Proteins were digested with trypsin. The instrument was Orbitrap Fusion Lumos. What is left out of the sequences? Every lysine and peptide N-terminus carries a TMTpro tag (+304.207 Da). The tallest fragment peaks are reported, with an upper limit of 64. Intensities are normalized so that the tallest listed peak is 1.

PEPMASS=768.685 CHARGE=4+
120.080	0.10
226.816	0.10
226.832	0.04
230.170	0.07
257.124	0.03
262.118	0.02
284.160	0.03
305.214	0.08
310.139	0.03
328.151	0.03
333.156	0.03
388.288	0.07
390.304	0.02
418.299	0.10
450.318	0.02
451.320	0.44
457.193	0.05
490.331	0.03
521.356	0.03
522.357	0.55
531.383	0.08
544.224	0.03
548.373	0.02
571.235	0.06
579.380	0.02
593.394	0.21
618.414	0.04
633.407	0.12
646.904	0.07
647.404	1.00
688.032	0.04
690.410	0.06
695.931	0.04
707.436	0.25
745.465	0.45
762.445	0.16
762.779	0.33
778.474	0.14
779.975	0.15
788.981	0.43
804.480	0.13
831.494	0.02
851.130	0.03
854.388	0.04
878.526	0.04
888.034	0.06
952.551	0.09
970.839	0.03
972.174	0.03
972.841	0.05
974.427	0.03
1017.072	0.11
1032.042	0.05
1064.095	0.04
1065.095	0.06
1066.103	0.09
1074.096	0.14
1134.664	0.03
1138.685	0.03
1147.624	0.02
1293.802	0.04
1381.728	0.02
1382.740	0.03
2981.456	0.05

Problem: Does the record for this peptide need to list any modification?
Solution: No, there is none to report.

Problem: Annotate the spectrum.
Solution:
  120.080 imm F
  257.124 internal ANA
  262.118 internal NF
  284.160 internal PVS
  305.214 cleaved tag
  310.139 internal PTE-18
  328.151 internal PTE
  333.156 internal NFA
  390.304 a1
  418.299 b1
  451.320 y1
  457.193 internal PTEE
  490.331 internal GK
  522.357 y2
  531.383 b2
  571.235 internal PTEEN
  593.394 y3
  618.414 b3
  647.404 b7^2+
  690.410 y4-17
  695.931 b8^2+
  707.436 y4
  745.465 b9^2+
  778.474 y5
  779.975 b10-18^2+
  788.981 b10^2+
  804.480 b5
  888.034 b12^2+
  952.551 b13^2+
  1017.072 b14^2+
  1065.095 b15-18^2+
  1074.096 b15^2+
  1147.624 b16^2+
  1293.802 b7

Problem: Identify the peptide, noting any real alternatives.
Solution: LISADGKPVSPTEENFANAAK, probability 99%

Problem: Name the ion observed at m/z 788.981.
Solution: The peak at m/z 788.981 is b10^2+: the first 10 residues (LISADGKPVS), charge 2+.

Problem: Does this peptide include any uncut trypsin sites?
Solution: Count: 0.